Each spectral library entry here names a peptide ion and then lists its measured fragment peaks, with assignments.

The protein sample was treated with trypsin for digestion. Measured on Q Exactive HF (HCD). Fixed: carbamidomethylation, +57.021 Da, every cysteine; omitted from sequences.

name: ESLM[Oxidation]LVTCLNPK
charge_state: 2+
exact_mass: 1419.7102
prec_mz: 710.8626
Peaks
peak 169.133 / 3;
peak 171.113 / 4;
peak 180.101 / 8;
peak 181.060 / 3;
peak 187.144 / 3;
peak 189.087 / 4 "a2";
peak 197.165 / 4;
peak 199.071 / 9 "b2-H2O";
peak 201.123 / 3 "int SL";
peak 217.082 / 7 "b2";
peak 233.131 / 7 "int LM[Oxidation]-CO";
peak 244.100 / 4;
peak 244.165 / 32 "y2";
peak 261.127 / 20 "int LM[Oxidation]";
peak 262.085 / 4 "int TC";
peak 266.149 / 7;
peak 284.160 / 5;
peak 294.144 / 8;
peak 299.171 / 5;
peak 300.934 / 7;
peak 312.155 / 24 "b3-H2O";
peak 330.166 / 10 "b3";
peak 341.181 / 6 "y3-NH3";
peak 348.158 / 3 "int SLM[Oxidation]";
peak 358.143 / 5;
peak 358.208 / 18 "y3";
peak 360.194 / 7 "int M[Oxidation]LV";
peak 367.197 / 10;
peak 374.212 / 5 "int LM[Oxidation]L";
peak 388.163 / 3 "int CLN";
peak 441.181 / 10;
peak 445.285 / 4;
peak 459.190 / 73 "b4-H2O";
peak 471.292 / 8 "y4";
peak 477.200 / 10 "b4";
peak 489.210 / 6 "int TCLN";
peak 498.229 / 4;
peak 526.286 / 4 "b5-CH4SO";
peak 544.280 / 7;
peak 546.283 / 7 "y9^2+";
peak 572.274 / 14 "b5-H2O";
peak 588.281 / 4;
peak 590.285 / 4 "b5";
peak 602.824 / 4 "y10^2+";
peak 607.344 / 4;
peak 631.323 / 19 "y5";
peak 669.857 / 8;
peak 670.358 / 9;
peak 671.342 / 3 "b6-H2O";
peak 678.863 / 4 "prec-CH4SO^2+";
peak 679.363 / 4 "prec-CH4SO^2+ isotope";
peak 689.027 / 6;
peak 689.357 / 4 "b6";
peak 690.357 / 18;
peak 732.370 / 100 "y6";
peak 732.444 / 4;
peak 772.388 / 3 "b7-H2O";
peak 831.439 / 77 "y7";
peak 841.424 / 4;
peak 944.522 / 68 "y8";
peak 954.505 / 3;
peak 1027.564 / 11 "y9-CH4SO";
peak 1091.557 / 21 "y9";
peak 1195.615 / 5
//
Conf.: 0.99

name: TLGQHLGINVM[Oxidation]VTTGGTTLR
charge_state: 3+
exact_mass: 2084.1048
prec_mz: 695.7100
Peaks
peak 166.086 / 4;
peak 175.119 / 12 "y1";
peak 183.149 / 3;
peak 185.092 / 4;
peak 186.124 / 3 "y3-H2O^2+";
peak 187.108 / 4;
peak 187.144 / 25 "a2";
peak 201.124 / 4 "int VT";
peak 215.104 / 4;
peak 215.139 / 10 "b2";
peak 219.116 / 7 "int VM[Oxidation]-CO";
peak 247.111 / 10 "int VM[Oxidation]";
peak 260.197 / 4;
peak 298.139 / 4;
peak 299.139 / 4;
peak 300.927 / 3;
peak 316.150 / 3;
peak 327.135 / 3;
peak 425.277 / 6;
peak 451.734 / 7;
peak 459.254 / 3;
peak 467.758 / 7 "b9^2+";
peak 494.785 / 4;
peak 503.298 / 5;
peak 508.781 / 4 "b10-NH3^2+";
peak 517.294 / 17 "b10^2+";
peak 537.285 / 5;
peak 547.322 / 10 "y5";
peak 558.802 / 8;
peak 566.296 / 4;
peak 579.340 / 7;
peak 581.808 / 4 "b11-H2O^2+";
peak 582.304 / 6;
peak 590.812 / 9 "b11^2+";
peak 604.342 / 39 "y6";
peak 608.338 / 4;
peak 608.841 / 4;
peak 639.341 / 37;
peak 650.364 / 7 "b6";
peak 656.843 / 5;
peak 665.847 / 100;
peak 674.376 / 5 "prec-CH4SO^3+";
peak 705.389 / 45 "y7";
peak 720.379 / 4;
peak 733.367 / 3;
peak 752.360 / 5;
peak 765.402 / 15;
peak 770.420 / 6;
peak 788.427 / 3 "y8-H2O";
peak 806.437 / 66 "y8";
peak 819.450 / 4;
peak 820.467 / 14 "b8";
peak 902.459 / 13;
peak 905.505 / 34 "y9";
peak 934.511 / 25 "b9";
peak 935.998 / 3 "y18^2+";
peak 936.499 / 4 "y18^2+ isotope";
peak 965.514 / 3;
peak 966.492 / 19;
peak 988.543 / 9 "y10-CH4SO";
peak 1033.578 / 18 "b10";
peak 1052.541 / 10 "y10";
peak 1180.616 / 19 "b11";
peak 1279.676 / 3 "b12"
//
Conf.: 0.99